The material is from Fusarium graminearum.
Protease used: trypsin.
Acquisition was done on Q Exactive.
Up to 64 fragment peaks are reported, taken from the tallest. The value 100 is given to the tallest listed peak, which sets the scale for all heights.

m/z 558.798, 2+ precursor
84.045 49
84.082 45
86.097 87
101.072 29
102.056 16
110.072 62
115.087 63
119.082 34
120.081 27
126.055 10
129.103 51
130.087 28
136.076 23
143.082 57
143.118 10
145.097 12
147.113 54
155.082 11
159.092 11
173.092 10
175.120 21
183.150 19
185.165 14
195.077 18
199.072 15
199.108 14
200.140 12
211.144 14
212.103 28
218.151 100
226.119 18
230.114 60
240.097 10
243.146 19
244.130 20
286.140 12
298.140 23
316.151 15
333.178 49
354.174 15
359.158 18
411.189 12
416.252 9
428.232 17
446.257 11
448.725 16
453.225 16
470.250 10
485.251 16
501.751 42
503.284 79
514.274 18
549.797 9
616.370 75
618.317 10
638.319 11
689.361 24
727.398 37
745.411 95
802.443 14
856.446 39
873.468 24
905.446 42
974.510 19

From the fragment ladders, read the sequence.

Neutral mass 1115.581 Da (precursor m/z 558.798, 2+).

The y series is read from the C-terminus and starts from water plus a proton (19.018):
y1 147.113: +128.095 = K
y2 218.151: +71.038 = A
y3 333.178: +115.027 = D
y5 503.284: +170.106 = a mass that would fit A + V, or G + L/I
y6 616.370: +113.086 = L/I
y7 745.411: +129.041 = E
y8 873.468: +128.057 = Q
y9 974.510: +101.042 = T
Last y ion to whole peptide (MH+): 142.08 = maybe A + A

b fragments, read from the N-terminus, starting with one proton (1.007):
b2 143.082: +142.075 = maybe A + A
b3 244.130: +101.048 = T

From these steps alone: {142.075}TQEL{170.106}DAK. L is written for L/I.

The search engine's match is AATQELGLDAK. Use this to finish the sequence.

- AA: calculated 142.074, observed 142.075
- GL: calculated 170.106, observed 170.106
The whole peptide comes to 1115.582 Da, against 1115.581 measured.

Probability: 0.99
Labelled peaks: 147.11 [y1]; 218.15 [y2]; 333.18 [y3]; 503.28 [y5]; 616.37 [y6]; 745.41 [y7]; 873.47 [y8]; 974.51 [y9]; 143.08 [b2]; 244.13 [b3]; 129.10 [y1-H2O]; 130.09 [y1-NH3]; 200.14 [y2-H2O]; 316.15 [y3-NH3]; 727.40 [y7-H2O]; 856.45 [y8-NH3]; 428.23 [y8-H2O^2]; 514.27 [y10-H2O^2]; 226.12 [b3-H2O]; 115.09 [a2]; 549.80 [p-H2O^2]; 145.10 [int AT-CO]; 155.08 [int AT-H2O]; 173.09 [int AT]; 212.10 [int TQ-H2O]; 230.11 [int TQ]; 286.14 [int GLD]; 359.16 [int TQE]; 84.05 [imm(E-H2O)]; 84.08 [imm(K-NH3)]; 86.10 [imm(L/I)]; 101.07 [imm(Q)]; 102.06 [imm(E)]